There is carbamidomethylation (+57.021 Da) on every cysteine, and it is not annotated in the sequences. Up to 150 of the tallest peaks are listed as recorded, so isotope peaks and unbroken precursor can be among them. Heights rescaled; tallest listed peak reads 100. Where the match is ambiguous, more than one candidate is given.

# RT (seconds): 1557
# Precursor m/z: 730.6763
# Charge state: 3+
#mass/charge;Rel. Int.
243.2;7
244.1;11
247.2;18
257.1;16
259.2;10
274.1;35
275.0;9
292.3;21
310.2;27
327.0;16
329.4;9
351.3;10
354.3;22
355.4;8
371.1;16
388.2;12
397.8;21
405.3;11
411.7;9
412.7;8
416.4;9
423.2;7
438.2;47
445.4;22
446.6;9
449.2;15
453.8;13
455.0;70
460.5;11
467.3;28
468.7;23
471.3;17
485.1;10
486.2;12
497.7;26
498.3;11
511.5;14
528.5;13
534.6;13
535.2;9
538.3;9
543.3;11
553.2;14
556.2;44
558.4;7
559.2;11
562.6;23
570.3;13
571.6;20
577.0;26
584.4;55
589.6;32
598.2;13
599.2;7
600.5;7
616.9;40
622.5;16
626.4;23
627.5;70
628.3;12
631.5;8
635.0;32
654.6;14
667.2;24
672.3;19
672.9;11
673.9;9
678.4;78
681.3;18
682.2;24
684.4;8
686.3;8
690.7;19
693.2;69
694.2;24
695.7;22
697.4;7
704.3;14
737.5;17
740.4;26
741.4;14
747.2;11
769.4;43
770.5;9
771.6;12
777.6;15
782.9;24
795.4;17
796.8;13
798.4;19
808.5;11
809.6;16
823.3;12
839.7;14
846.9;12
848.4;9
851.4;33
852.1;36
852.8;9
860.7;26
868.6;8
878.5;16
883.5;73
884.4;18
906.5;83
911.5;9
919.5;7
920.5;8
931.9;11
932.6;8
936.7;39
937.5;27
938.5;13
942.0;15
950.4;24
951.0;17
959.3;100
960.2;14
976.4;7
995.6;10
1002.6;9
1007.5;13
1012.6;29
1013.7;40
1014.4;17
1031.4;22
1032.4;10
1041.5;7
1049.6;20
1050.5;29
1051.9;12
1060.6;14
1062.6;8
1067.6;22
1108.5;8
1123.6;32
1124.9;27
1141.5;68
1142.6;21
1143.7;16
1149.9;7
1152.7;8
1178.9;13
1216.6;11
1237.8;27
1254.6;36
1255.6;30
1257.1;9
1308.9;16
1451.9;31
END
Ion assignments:
ion	m/z
y2	310.2
y3	438.2
y4	553.2
y6	769.4
y7	883.5
y8	1012.6
y9	1141.5
y9^2	571.6
y10	1254.6
y13^2	782.9
y14^2	851.4
y16^2	959.3
y17^3	693.2
b2	274.1
b3	388.2
b5	626.4
b6	740.4
b8	936.7
b9	1049.6
b10^2	589.6
b11^2	654.6
b8-NH3	919.5
b17-H2O^2	1013.7
y5 or b17^3	682.2
b6 13C	741.4
y6 13C	770.5
y7 13C	884.4
b8 13C	937.5
y9 13C	1142.6
y10 13C	1255.6
Rank 1: LCNTHNPVIEENSEDKYK
ID confidence: very high, 99%
Lower-ranked matches: -
Molecular formula: C92H144N26O34S
Mass error: +0.5 ppm
Share of listed intensity explained: 32%
Backbone bonds with an ion: 14 of 17
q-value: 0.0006
Measured neutral mass: 2189.007 Da

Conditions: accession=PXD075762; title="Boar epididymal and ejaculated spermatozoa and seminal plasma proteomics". The material is from Sus scrofa domesticus. The sample: strain: Pietrain; material: ejaculated spermatozoa; health: mature fertile; fraction: gel band 17; extract: SDS extraction, SDS-PAGE in-gel tryptic digest. Protein digestion was performed with trypsin. Recorded with CID fragmentation (instrument: LTQ Orbitrap Velos). Fragment m/z values are accurate only to about 0.5.